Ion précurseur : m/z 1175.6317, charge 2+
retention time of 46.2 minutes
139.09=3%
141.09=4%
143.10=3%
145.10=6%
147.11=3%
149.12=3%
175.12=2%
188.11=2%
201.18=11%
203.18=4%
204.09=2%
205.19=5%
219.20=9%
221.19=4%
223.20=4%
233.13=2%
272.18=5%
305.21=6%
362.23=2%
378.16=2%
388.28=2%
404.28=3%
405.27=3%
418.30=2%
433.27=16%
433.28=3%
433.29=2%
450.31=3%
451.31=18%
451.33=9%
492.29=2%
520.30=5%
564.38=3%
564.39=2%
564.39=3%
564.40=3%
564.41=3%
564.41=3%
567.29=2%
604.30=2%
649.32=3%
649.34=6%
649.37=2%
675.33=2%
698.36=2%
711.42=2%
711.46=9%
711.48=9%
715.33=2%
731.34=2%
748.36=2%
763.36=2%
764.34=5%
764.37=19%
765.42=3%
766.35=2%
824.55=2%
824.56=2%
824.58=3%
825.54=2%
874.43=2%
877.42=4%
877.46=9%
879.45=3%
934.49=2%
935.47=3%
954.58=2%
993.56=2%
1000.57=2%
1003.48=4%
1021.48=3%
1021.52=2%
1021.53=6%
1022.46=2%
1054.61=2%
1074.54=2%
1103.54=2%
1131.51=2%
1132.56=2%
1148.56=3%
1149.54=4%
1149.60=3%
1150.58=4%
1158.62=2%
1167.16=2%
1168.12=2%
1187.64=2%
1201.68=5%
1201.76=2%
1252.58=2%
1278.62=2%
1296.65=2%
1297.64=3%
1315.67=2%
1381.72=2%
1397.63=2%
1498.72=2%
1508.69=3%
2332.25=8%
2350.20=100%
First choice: [iTRAQ8plex]-QSEDLGSQFTEIFIK[iTRAQ8plex], very high, 99%
Modifications: an iTRAQ 8-plex tag on the N-terminus and an iTRAQ 8-plex tag on K15; Molecular formula: C92[13C]14H168N24[15N]2O33; Theoretical neutral mass: 2349.2678 Da; Explained intensity: 22%; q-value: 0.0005; Protein match: General vesicular transport factor p115 (USO1, A0ABI7X9N0); Organism: Felis catus
Assigned peaks: y1 +K[iTRAQ8plex] = 451.33, y2 +I = 564.40, y3 +F = 711.48, y4 +I = 824.56, b1 +[iTRAQ8plex]-Q = 433.27, b2 +S = 520.30, b3 +E = 649.34, b4 +D = 764.37, b5 +L = 877.46, b6 +G = 934.49, b7 +S = 1021.52, b8 +Q = 1149.60, b9 +F = 1296.65, b7-H2O = 1003.48, b8-NH3 = 1132.56, b9-H2O = 1278.62, b11-H2O = 1508.69, a1 = 405.27

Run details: Species: Felis catus. The sample: time: 7 days post-infection. Proteolytic enzyme: trypsin. The instrument used was TripleTOF 5600.